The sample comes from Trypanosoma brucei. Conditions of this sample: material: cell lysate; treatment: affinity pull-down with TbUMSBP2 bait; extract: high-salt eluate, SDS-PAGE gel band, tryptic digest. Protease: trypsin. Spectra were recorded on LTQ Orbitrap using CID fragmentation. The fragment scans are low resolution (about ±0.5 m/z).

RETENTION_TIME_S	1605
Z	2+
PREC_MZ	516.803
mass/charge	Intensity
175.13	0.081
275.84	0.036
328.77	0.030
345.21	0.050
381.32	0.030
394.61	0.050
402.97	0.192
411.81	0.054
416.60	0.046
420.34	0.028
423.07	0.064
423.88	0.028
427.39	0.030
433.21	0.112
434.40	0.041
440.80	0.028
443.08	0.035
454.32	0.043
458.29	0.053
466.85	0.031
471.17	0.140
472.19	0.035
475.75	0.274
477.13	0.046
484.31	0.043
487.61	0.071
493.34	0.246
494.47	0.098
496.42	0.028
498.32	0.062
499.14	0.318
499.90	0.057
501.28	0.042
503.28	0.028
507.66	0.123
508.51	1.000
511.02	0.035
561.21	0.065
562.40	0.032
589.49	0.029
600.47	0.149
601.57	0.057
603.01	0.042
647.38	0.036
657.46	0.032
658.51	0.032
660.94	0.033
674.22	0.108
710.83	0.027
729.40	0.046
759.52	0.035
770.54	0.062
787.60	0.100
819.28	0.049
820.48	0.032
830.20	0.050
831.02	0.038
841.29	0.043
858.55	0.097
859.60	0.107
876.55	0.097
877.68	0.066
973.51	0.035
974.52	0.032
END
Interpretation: RFEQLLAR [firm]
PTMs: none; Monoisotopic mass: 1031.5876 Da; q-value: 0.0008; Taxon: Trypanosoma brucei; Observed mass: 1031.591 Da; Stretches of unproven order: none
Matched peaks:
m/z 175.13: y1
m/z 433.21: b3
m/z 434.40: b3 iso1
m/z 507.66: prec-18(2+)
m/z 561.21: b4
m/z 562.40: b4 iso1
m/z 600.47: y5
m/z 601.57: y5 iso1
m/z 657.46: b5-17
m/z 674.22: b5
m/z 729.40: y6
m/z 770.54: b6-17
m/z 787.60: b6
m/z 858.55: b7
m/z 859.60: y7-17
m/z 876.55: y7
m/z 877.68: y7 iso1